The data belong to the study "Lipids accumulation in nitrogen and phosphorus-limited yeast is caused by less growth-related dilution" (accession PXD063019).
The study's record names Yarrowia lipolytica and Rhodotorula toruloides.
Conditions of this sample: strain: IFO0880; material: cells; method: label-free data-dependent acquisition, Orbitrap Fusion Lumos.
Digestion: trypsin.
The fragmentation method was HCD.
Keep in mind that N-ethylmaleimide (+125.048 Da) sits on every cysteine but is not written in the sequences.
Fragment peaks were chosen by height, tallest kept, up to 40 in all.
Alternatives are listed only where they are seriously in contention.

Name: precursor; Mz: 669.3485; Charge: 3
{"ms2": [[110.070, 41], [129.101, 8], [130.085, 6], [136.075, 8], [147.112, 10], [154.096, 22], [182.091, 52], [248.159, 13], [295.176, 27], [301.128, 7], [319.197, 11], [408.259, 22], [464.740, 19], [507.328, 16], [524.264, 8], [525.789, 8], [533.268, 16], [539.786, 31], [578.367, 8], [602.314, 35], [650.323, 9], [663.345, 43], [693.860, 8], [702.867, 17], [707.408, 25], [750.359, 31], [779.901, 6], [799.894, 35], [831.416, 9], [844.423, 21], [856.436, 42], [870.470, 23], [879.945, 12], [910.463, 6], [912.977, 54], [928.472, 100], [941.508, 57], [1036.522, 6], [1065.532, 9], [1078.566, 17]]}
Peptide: unidentified